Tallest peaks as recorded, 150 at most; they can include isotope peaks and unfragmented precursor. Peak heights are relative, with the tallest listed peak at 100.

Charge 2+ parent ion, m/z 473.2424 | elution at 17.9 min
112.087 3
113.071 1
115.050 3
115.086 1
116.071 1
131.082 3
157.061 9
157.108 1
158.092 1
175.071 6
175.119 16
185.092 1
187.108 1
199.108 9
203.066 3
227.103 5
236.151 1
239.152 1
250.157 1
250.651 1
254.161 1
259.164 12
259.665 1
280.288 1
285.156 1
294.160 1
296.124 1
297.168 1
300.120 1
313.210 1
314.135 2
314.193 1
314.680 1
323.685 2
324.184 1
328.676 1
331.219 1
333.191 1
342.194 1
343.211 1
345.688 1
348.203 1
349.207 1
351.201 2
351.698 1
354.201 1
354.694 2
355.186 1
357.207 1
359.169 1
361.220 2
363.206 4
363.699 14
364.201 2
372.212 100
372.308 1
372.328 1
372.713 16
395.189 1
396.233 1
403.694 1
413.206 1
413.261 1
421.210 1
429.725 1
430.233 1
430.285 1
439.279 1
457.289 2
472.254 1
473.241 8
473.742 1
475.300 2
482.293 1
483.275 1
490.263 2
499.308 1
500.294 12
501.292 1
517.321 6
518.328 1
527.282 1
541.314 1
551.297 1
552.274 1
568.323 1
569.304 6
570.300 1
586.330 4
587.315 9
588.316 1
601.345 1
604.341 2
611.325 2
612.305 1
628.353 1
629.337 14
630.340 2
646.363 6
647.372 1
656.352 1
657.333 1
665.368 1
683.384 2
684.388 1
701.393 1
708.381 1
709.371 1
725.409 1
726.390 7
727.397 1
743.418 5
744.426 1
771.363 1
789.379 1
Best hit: SDPESVRR
ID confidence: 99%
Modified residues: none | Theoretical neutral mass: 944.4676 Da | Bond coverage: 7 of 7 | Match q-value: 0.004 | Neutral mass: 944.470 Da | Specificity: one end was not made by the enzyme
Annotation: 175.119 [y1] | 331.219 [y2] | 430.285 [y3] | 517.321 [y4] | 259.164 [y4++] | 646.363 [y5] | 323.685 [y5++] | 743.418 [y6] | 372.212 [y6++] | 429.725 [y7++] | 203.066 [b2] | 300.120 [b3] | 771.363 [b7] | 157.108 [y1-H2O] | 158.092 [y1-NH3] | 313.210 [y2-H2O] | 314.193 [y2-NH3] | 413.261 [y3-NH3] | 499.308 [y4-H2O] | 500.294 [y4-NH3] | 250.157 [y4-H2O++] | 250.651 [y4-NH3++] | 628.353 [y5-H2O] | 629.337 [y5-NH3] | 314.680 [y5-H2O++] | 725.409 [y6-H2O] | 726.390 [y6-NH3] | 363.206 [y6-H2O++] | 363.699 [y6-NH3++] | 421.210 [y7-NH3++] | 175.071 [a2] | 473.241 [p++] | 187.108 [int. SV] | 199.108 [int. PE-CO] | 227.103 [int. PE] | 296.124 [int. PES-H2O] | 314.135 [int. PES] | 343.211 [int. SVR] | 413.206 [int. PESV] | 472.254 [int. ESVR] | 569.304 [int. PESVR] | 112.087 [immonium R-NH3] | 259.665 [y4++ isotope] | 324.184 [y5++ isotope] | 364.201 [y6-NH3++ isotope] | 372.713 [y6++ isotope] | 473.742 [p++ isotope] | 518.328 [y4 isotope] | 630.340 [y5-NH3 isotope] | 647.372 [y5 isotope] | 727.397 [y6-NH3 isotope] | 744.426 [y6 isotope]

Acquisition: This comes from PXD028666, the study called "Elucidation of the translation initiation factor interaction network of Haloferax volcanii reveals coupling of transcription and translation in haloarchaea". The sample material stems from Haloferax volcanii. Sample conditions: material: cytoplasmic extract, nickel affinity eluate; extract: His6-tag co-affinity isolation, tryptic digest. The peptides come from proteins digested with trypsin. Fragmentation by HCD; spectra measured on LTQ Orbitrap Velos.